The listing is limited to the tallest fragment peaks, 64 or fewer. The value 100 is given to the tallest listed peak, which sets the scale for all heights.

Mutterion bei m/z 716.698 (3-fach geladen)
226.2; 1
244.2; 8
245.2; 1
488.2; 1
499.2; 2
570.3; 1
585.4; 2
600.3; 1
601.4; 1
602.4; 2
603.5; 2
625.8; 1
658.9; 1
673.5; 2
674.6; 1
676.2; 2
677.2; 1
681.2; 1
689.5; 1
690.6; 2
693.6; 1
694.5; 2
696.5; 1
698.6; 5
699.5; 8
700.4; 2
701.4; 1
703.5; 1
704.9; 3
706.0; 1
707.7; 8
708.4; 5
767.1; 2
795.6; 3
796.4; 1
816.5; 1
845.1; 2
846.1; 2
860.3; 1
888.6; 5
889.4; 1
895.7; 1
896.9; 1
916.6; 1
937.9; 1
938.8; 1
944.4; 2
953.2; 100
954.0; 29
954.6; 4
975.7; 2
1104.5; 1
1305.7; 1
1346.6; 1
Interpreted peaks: y2 +PK at 244.2, y14^2+ at 795.6, y16^2+ +SV at 888.6, b8 at 673.5, b16^2+ at 846.1, b18^2+ +VD at 953.2, b14-18^2+ at 708.4, b8 iso1 at 674.6
Match: SSVVSVGGKPYEDQKEVDPK, 99%
Formula: C93H150N24O34; Monoisotopic mass: 2147.0746 Da; Intensity explained: 53%; Bond coverage: 5 of 19; Measured neutral mass: 2147.072 Da; Order not shown by the fragments: S1-V4, S5-V6, K9-E16, V17-D18, P19-K20

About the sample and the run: This sample is of Magallana gigas origin. Sample details: material: gill mitochondria; extract: phosphoprotein-enriched mitochondrial proteins. Proteolysis was carried out with trypsin. Fragment masses are of low resolution, good to about 0.5 m/z.